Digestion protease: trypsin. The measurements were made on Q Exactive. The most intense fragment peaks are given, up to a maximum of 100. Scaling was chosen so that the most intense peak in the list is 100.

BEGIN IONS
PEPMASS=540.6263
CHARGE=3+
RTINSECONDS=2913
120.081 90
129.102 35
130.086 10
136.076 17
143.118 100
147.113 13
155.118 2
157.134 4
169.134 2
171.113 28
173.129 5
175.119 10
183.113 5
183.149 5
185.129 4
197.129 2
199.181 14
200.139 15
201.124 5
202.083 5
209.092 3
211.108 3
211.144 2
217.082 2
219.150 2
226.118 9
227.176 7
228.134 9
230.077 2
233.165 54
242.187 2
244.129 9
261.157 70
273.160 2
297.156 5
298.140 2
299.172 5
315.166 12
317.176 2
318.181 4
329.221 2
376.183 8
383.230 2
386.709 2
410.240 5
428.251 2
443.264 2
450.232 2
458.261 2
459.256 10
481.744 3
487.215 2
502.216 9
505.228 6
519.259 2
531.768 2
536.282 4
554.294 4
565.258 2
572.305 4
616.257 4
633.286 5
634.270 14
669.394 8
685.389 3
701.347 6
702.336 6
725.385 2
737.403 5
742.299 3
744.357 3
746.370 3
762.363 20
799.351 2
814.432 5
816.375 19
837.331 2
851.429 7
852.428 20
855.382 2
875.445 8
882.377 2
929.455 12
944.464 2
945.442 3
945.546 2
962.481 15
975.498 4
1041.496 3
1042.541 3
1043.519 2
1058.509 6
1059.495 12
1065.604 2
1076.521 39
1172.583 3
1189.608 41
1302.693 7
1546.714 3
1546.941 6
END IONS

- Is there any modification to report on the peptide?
  Yes, the peptide bears deamidation on N12.

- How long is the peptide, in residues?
  Peptide length = 14 residues.

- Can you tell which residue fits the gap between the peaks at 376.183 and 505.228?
  The residue matching the gap of 129.045 is glutamate (E), residue mass 129.043.

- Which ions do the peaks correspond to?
  y1 (147.113); y2 (261.157); y3 (376.183); y4 (505.228); y5 (634.270); y6 (762.363); y7 (875.445); y8 (962.481); y8++ (481.744); y9 (1076.521); y10 (1189.608); y11 (1302.693); y12++ (725.385); b2 (171.113); b3 (318.181); y1-H2O (129.102); y1-NH3 (130.086); y2-NH3 (244.129); y4-H2O (487.215); y5-H2O (616.257); y6-H2O (744.357); y8-H2O (944.464); y9-H2O (1058.509); y9-NH3 (1059.495); y10-NH3 (1172.583); a2 (143.118); internal SL-CO (173.129); internal SL-H2O (183.113); internal LI-CO (199.181); internal IN-CO (200.139); internal SL (201.124); internal NS (202.083); internal LI (227.176); internal IN (228.134); internal N(deam)N (230.077); internal LK (242.187); internal INS-H2O (297.156); internal INS (315.166); internal SLK (329.221); internal LINS (428.251); internal NSLK (443.264); internal SLKE (458.261); internal KEEN(deam) (502.216); imm. F (120.081)

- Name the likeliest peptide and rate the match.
  AVFLINSLKEEN(deam)NK
Certainty: 0.98